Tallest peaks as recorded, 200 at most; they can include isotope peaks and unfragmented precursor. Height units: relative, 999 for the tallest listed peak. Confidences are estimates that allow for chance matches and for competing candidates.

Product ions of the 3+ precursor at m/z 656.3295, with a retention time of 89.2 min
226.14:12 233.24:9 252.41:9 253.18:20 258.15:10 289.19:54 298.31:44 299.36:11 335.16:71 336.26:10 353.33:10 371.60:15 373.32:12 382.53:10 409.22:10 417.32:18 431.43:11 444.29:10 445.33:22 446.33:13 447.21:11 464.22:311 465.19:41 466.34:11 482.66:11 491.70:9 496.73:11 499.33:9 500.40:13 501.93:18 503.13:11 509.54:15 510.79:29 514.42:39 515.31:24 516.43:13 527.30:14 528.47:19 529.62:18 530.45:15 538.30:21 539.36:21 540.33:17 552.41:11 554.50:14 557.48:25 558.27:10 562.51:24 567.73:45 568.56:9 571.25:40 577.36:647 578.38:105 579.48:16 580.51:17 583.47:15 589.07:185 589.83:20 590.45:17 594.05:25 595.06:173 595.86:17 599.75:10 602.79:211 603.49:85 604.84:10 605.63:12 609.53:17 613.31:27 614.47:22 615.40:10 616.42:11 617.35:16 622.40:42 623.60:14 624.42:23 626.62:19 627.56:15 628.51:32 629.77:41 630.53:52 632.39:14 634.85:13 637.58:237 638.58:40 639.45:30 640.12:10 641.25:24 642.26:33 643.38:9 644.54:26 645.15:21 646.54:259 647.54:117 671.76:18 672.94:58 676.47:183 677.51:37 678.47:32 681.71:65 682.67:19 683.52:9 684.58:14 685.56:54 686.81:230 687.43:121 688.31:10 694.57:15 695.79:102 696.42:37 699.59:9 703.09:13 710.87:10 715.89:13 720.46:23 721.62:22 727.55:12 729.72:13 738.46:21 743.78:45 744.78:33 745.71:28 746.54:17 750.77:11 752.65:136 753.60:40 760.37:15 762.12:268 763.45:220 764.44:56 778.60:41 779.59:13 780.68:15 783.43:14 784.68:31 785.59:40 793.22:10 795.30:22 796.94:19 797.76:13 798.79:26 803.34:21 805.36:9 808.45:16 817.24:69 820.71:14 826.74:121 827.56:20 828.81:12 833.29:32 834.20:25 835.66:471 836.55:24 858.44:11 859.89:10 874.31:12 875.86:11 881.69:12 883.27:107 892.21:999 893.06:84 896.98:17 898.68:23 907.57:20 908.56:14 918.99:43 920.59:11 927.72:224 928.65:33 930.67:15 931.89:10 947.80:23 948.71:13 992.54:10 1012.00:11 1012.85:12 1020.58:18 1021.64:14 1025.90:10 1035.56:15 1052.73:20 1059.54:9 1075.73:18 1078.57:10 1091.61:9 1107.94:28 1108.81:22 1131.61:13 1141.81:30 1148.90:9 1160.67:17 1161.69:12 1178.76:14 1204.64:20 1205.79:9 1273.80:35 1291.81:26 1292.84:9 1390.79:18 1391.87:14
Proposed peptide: IALFC[Carbamidomethyl]DINKESVIEC[Carbamidomethyl]R
Confidence: near certain
Elemental formula: C84H139N23O27S2; Calculated monoisotopic mass: 1965.9652 Da; Precursor error: +0.7 ppm; Protein match: CTP synthase (pyrG, A6QIX1); Species: Staphylococcus aureus; Precursor neutral mass: 1965.967 Da
Assignments: y2 (335.16), y3 (464.22), y4 (577.36), y4^2+ (289.19), y5 (676.47), y6 (763.45), y8^2+ (510.79), y10^2+ (624.42), y12^2+ (762.12), y13^2+ (835.66), y14^2+ (892.21), y14^3+ (595.06), y15^2+ (927.72), b3 (298.31), b4 (445.33), b6 (720.46), b9^2+ (538.30), b10^2+ (602.79), b11 (1291.81), b11^2+ (646.54), b12^2+ (695.79), b13^2+ (752.65), b11-H2O^2+ (637.58), b12-H2O^2+ (686.81), y3 iso1 (465.19), y4 iso1 (578.38), y5 iso1 (677.51), y6 iso1 (764.44), b11 iso1 (1292.84)

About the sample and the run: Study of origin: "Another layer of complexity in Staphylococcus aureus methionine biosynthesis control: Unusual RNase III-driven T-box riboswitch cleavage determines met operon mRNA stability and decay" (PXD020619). Organism of origin: Staphylococcus aureus subsp. aureus str. Newman. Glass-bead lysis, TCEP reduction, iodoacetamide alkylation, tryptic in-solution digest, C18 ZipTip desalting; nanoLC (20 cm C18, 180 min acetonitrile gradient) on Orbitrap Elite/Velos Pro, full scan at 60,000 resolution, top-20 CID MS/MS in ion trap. Sample conditions: strain: Newman; material: cells; medium: chemically defined medium without methionine; treatment: methionine addition after methionine deprivation; dose: 10 mM methionine; time: 60 min after methionine addition; method: Orbitrap Elite, label-free. The protease used was trypsin. The fragments were produced by CID. Fragment masses are of low resolution, good to about 0.5 m/z.